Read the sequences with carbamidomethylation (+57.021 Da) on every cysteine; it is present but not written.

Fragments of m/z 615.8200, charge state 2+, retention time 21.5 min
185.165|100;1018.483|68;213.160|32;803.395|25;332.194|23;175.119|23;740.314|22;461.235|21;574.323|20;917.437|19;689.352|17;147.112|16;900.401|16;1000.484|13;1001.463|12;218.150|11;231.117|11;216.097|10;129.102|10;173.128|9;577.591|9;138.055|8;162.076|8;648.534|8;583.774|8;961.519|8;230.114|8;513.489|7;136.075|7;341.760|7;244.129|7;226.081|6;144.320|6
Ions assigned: a2+ = 185.165, y9+ = 1018.483, b2+ = 213.160, y7+ = 803.395, y3+ = 332.194, y4+ = 461.235, y5+ = 574.323, y8+ = 917.437, y6+ = 689.352, y1+ = 147.112, y8-NH3+ = 900.401, y9-H2O+ = 1000.484, y9-NH3+ = 1001.463, y2+ = 218.150, internal TN = 216.097, y1-H2O+ = 129.102
What it could be:
* LVTNNDLENAK - 99%
Elemental formula: C51H87N15O20 | Monoisotopic mass: 1229.6252 Da | Mass error: +0.2 ppm | Intensity explained: 72% | Cleavages seen: 9 of 10 | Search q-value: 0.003 | Peptide ends: one end was not made by the enzyme

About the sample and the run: Enzyme: trypsin. Instrument: Q Exactive HF (fragmentation by HCD).